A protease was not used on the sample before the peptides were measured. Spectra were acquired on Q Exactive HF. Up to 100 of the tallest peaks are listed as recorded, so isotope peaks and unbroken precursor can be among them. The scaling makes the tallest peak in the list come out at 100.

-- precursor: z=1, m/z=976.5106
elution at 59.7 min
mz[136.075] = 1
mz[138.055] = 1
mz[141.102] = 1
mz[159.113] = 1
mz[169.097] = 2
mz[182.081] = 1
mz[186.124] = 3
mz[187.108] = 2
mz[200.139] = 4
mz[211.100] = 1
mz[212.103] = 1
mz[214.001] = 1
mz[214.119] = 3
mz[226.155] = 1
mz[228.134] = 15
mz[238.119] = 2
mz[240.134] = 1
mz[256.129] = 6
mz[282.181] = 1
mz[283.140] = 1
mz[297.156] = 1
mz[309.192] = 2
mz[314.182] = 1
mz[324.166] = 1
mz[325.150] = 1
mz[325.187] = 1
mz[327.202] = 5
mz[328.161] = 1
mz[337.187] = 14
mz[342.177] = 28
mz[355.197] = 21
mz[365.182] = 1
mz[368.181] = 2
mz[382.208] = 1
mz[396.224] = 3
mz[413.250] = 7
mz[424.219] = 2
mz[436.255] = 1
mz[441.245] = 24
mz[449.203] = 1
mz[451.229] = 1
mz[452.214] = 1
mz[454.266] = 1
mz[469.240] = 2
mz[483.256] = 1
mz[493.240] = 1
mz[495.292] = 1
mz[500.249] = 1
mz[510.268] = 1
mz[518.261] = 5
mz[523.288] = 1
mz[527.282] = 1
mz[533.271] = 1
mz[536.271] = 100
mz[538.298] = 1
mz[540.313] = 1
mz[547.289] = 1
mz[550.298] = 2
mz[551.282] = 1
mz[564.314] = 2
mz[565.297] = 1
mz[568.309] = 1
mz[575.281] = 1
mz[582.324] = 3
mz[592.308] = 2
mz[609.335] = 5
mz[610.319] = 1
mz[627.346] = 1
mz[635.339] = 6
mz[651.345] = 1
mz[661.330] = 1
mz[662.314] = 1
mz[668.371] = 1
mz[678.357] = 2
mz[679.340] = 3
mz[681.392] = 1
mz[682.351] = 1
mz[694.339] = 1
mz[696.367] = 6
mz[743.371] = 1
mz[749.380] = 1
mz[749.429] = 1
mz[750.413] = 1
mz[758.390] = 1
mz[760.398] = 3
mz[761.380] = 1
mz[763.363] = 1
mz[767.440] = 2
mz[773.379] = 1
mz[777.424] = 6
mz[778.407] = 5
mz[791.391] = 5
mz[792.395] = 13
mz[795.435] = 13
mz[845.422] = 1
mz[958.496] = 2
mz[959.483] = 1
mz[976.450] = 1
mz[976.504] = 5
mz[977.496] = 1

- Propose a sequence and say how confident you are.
  #1 NINVPASVY | very strong, 99%

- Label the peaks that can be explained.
  * 182.081 = y1
* 368.181 = y3
* 536.271 = y5
* 635.339 = y6
* 749.380 = y7
* 228.134 = b2
* 342.177 = b3
* 441.245 = b4
* 538.298 = b5
* 609.335 = b6
* 696.367 = b7
* 795.435 = b8
* 518.261 = y5-18
* 424.219 = b4-17
* 592.308 = b6-17
* 678.357 = b7-18
* 679.340 = b7-17
* 777.424 = b8-18
* 778.407 = b8-17
* 200.139 = a2
* 314.182 = a3
* 413.250 = a4
* 668.371 = a7
* 767.440 = a8
* 958.496 = parent-18
* 959.483 = parent-17
* 976.504 = parent
* 141.102 = internal PA-28
* 159.113 = internal SV-28
* 169.097 = internal PA
* 186.124 = internal NV-28
* 187.108 = internal SV
* 214.119 = internal NV
* 238.119 = internal PAS-18
* 256.129 = internal PAS
* 327.202 = internal INV
* 355.197 = internal VPAS
* 382.208 = internal NVPA
* 136.075 = imm(Y)

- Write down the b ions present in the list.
  b2, b3, b4, b5, b6, b7 and b8.

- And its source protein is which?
  Cyclin-Y-like protein 1 (CCNYL1, Q8N7R7, Homo sapiens), residues 283 to 291.

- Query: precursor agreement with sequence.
  That is an error of +0.8 ppm, since the calculated m/z is 976.5098.